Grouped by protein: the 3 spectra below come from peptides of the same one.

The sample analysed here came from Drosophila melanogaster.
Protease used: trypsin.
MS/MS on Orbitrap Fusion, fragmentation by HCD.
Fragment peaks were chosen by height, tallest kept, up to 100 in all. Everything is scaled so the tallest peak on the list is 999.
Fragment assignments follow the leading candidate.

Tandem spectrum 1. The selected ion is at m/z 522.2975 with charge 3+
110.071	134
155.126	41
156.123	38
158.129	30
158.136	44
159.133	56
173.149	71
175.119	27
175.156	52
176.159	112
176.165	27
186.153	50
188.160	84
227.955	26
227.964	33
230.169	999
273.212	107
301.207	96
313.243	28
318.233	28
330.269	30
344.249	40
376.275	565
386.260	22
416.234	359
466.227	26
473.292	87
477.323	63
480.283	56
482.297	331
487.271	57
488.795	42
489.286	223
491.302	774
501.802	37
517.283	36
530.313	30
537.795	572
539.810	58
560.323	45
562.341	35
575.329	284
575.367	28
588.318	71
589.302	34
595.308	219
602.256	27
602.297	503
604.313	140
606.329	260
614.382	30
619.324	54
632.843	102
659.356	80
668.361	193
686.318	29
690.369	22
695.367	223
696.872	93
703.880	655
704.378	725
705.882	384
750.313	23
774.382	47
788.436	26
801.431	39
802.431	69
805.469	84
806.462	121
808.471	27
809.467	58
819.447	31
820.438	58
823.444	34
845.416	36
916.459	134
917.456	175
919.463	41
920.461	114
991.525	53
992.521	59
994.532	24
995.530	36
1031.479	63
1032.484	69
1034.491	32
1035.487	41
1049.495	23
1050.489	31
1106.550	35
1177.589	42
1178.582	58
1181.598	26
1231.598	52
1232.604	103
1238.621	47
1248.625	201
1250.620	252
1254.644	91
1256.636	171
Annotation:
ion	m/z
intact tag	230.169
a1	273.212
b1	301.207
y1	376.275
b2	416.234
y2-H2O	473.292
b5++	480.283
y4++	482.297
b3	487.271
y2	491.302
b6++	537.795
y5++	539.810
y6++	575.329
y3-H2O	588.318
y3-NH3	589.302
b7++	595.308
b4	602.297
y3	606.329
y7++	632.843
DADK[TMT6plex] internal	659.356
Possible peptides:
- [TMT6plex]-ADADK[TMT6plex]N[Deamidated]DK[TMT6plex] [99%]

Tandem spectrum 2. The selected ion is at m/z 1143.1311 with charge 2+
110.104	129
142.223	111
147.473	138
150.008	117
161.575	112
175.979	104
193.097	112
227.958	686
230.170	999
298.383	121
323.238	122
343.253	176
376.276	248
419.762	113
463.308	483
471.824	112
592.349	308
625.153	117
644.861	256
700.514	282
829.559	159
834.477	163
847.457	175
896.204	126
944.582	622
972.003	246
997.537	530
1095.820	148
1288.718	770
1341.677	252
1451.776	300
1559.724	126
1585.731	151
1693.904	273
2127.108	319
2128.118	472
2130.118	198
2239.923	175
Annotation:
ion	m/z
intact tag	230.170
b1	343.253
y1	376.276
y2	463.308
y3	592.349
b7++	644.861
b2	700.514
b3	829.559
y5	834.477
b10++	847.457
b4	944.582
y12++	972.003
y6	997.537
b7	1288.718
y9	1341.677
b8	1451.776
y11	1585.731
b10	1693.904
Possible peptides:
- [TMT6plex]-IK[TMT6plex]EDQTDYLEESK[TMT6plex] [99%]

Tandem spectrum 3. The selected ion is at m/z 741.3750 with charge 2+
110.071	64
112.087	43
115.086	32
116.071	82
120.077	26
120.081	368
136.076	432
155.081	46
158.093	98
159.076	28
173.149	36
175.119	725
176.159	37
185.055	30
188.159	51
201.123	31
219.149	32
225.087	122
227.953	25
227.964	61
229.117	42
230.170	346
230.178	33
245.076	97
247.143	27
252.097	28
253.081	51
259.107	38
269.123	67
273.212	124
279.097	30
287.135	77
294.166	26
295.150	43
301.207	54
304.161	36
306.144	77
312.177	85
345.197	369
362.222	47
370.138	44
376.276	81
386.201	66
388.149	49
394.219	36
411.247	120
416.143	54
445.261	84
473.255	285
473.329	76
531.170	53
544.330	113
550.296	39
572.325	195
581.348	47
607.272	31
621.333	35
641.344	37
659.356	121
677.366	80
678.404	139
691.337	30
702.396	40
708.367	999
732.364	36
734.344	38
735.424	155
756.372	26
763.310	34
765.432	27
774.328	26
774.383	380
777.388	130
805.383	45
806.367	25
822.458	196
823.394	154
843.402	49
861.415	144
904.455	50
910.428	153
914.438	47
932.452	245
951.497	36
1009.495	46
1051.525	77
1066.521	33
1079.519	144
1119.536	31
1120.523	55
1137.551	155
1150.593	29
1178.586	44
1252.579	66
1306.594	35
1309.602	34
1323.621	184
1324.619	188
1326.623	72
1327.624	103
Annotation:
ion	m/z
immonium R-NH3	112.087
immonium F	120.081
y1-NH3	158.093
SA internal	159.076
y1	175.119
VE-CO internal	201.123
FV-CO internal	219.149
VE internal	229.117
intact tag	230.170
FV internal	247.143
y2-NH3	287.135
y2	304.161
SAF internal	306.144
b1	345.197
y3-NH3	386.201
a2	445.261
b2	473.255
a3	544.330
y4	550.296
b3	572.325
y5	621.333
b4-H2O	641.344
b4	659.356
y6-NH3	691.337
y6	708.367
parent-H2O++	732.364
b5-H2O	756.372
b5	774.383
y7-H2O	805.383
y7-NH3	806.367
y7	823.394
b6-H2O	843.402
b6	861.415
a7	904.455
y8	910.428
b7-H2O	914.438
b7	932.452
y9	1009.495
a8	1051.525
b8	1079.519
y10-H2O	1119.536
y10-NH3	1120.523
y10	1137.551
a9	1150.593
b9	1178.586
Possible peptides:
- [TMT6plex]-DQVSN[Deamidated]SAFVER [99%]

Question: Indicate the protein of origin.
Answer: Heat shock protein 83 (Hsp83, P02828).

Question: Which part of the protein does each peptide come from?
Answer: IKEDQTDYLEESK (178-190), DQVSNSAFVER (485-495), ADADKNDK (635-642).

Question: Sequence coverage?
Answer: A total of 32 of 717 residues (4%).